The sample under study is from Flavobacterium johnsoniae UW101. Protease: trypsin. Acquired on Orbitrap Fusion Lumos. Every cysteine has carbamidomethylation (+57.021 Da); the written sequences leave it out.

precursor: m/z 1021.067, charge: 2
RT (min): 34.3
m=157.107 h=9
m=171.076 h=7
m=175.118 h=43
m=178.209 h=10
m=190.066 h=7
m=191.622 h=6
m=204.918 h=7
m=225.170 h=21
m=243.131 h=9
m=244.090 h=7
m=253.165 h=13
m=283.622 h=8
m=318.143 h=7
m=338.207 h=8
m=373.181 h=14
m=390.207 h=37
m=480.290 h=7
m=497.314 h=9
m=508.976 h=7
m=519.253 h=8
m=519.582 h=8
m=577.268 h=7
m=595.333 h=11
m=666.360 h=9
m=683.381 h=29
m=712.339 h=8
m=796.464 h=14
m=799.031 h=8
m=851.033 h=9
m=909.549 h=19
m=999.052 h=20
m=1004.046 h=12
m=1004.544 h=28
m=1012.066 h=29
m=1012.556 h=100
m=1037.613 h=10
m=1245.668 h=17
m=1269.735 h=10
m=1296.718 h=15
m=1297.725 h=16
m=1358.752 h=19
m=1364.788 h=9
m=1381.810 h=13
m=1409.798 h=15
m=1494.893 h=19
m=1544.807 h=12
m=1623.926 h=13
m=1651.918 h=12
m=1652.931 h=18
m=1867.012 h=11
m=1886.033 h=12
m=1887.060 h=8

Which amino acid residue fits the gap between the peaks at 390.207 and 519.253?
The match is glutamate (E): gap 129.046, residue mass 129.043.

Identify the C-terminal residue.
Arginine, symbol R.

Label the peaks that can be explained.
y1+ +R (175.118) | y3+ +SQ (390.207) | y4+ +E (519.253) | y9+ (1004.544) | y11+ +LQ (1245.668) | y12+ +I (1358.752) | y14+ +GE (1544.807) | b4+ (497.314) | b6+ +GE (683.381) | b7+ +I (796.464) | b8+ +L (909.549) | b9+ +Q (1037.613) | b12+ +STA (1296.718) | b13+ +I (1409.798) | b15+ +IE (1651.918) | b17+ +SQ (1867.012) | y1-H2O+ (157.107) | y3-NH3+ (373.181) | b2-NH3+ (253.165) | b4-NH3+ (480.290) | b6-NH3+ (666.360) | a13+ (1381.810) | a15+ (1623.926) | precursor-H2O++ (1012.066) | precursor-NH3++ (1012.556) | int. EI (243.131) | b12+ M+1 (1297.725) | b15+ M+1 (1652.931)

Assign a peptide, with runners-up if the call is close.
RILNGEILQSTAIIESQR
Reliability: firm

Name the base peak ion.
The ion observed at m/z 1012.556 is precursor-NH3++. It represents the whole peptide after loss of ammonia.

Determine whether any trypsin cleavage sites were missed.
1 found, after R1.

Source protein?
Response regulator receiver protein (Fjoh_2083, A5FI58), residues 134 to 151.

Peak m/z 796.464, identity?
Peak m/z 796.464 -> b7+: the first 7 residues (RILNGEI), charge 1+.